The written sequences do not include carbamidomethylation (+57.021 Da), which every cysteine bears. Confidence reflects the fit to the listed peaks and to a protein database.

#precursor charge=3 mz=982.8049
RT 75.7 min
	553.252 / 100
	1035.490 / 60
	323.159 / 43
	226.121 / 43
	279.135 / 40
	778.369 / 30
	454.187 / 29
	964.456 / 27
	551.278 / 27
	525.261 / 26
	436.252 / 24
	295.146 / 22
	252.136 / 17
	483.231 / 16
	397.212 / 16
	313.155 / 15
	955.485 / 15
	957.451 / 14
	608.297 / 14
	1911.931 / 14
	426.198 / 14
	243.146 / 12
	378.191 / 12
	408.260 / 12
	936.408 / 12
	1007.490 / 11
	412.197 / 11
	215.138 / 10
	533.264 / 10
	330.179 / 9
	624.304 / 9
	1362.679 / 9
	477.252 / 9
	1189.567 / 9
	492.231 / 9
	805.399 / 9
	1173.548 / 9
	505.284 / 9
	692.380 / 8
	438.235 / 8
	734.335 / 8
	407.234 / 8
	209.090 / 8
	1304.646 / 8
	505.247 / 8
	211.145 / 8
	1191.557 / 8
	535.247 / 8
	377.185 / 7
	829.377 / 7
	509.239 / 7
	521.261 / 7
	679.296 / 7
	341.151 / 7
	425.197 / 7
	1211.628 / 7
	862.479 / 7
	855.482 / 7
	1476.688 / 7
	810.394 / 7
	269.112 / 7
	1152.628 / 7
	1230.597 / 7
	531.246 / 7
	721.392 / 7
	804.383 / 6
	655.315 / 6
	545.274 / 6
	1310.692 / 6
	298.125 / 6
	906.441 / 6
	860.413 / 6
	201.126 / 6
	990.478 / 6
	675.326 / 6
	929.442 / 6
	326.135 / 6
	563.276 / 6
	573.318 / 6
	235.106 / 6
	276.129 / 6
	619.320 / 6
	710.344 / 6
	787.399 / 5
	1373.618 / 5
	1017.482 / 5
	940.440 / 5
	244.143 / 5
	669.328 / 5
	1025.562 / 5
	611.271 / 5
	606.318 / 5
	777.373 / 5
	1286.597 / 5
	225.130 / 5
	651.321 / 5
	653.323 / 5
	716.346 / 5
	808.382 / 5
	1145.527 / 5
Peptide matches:
- GAGHMVPQWAPGPALDMFQSFLSNKPY 99%
Modified residues: none | Calculated monoisotopic mass: 2945.3993 Da | Precursor mass error: -2.2 ppm | Explained intensity: 46% | Bonds covered: 14 of 26 | Measured neutral mass: 2945.393 Da
Identified fragments: 226.121 = int(APG), 252.136 = int(PGP), 279.135 = y2+, 330.179 = int(SNK), 397.212 = int(PALD), 407.234 = y3+, 412.197 = int(PQW), 425.197 = int(GHMV), 454.187 = b5+, 509.239 = b10-H2O++, 525.261 = a6+, 533.264 = y9-H2O++, 535.247 = b6-H2O+, 553.252 = b6+, 608.297 = y5+, 721.392 = y6+, 778.369 = b8+, 955.485 = y8+, 964.456 = b9+, 1007.490 = a10+, 1017.482 = b10-H2O+, 1035.490 = b10+, 1189.567 = b12+, 1230.597 = y10+, 1286.597 = b13+, 1476.688 = y12+, 1911.931 = y17+

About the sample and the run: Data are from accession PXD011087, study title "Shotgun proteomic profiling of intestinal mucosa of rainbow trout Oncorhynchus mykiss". This sample is of Oncorhynchus mykiss origin. Digestion of the proteins employed trypsin. For these measurements the instrument was TripleTOF 5600.